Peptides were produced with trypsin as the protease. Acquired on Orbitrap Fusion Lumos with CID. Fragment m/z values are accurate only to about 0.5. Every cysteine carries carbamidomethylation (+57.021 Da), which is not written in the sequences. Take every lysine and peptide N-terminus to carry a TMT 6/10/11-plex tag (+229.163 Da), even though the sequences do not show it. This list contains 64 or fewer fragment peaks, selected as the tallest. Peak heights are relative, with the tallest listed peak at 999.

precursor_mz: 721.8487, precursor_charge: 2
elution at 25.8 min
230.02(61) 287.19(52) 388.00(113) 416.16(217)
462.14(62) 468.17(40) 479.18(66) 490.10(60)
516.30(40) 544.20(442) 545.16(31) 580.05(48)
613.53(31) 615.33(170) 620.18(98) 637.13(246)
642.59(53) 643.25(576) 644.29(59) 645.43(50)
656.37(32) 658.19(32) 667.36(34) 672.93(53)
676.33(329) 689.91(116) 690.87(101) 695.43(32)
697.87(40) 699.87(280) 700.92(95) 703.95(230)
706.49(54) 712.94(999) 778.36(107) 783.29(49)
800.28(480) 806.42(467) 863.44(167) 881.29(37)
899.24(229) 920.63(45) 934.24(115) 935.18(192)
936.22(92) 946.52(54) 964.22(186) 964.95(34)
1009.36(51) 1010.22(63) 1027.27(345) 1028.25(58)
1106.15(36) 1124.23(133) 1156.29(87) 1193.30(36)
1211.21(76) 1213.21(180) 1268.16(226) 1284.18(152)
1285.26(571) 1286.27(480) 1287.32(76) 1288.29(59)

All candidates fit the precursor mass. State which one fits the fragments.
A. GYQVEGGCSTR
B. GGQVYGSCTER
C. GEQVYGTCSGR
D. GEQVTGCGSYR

C, sequence GEQVYGTCSGR. Compare the matched b and y ions: 8 for A, 3 for B, 17 for C and 10 for D.

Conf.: 99%
Fragment ions: 287.19 -> b1; 388.00 -> a2; 416.16 -> b2; 462.14 -> y4-NH3; 479.18 -> y4; 516.30 -> a3; 544.20 -> b3; 545.16 -> b3 iso1; 580.05 -> y5; 615.33 -> a4; 620.18 -> y6-NH3; 637.13 -> y6; 643.25 -> b4; 644.29 -> b4 iso1; 712.94 -> precursor-H2O++; 778.36 -> a5; 783.29 -> y7-NH3; 800.28 -> y7; 806.42 -> b5; 863.44 -> b6; 881.29 -> y8-H2O; 899.24 -> y8; 946.52 -> b7-H2O; 964.22 -> b7; 1009.36 -> y9-H2O; 1010.22 -> y9-NH3; 1027.27 -> y9; 1028.25 -> y9 iso1; 1124.23 -> b8; 1156.29 -> y10; 1193.30 -> b9-H2O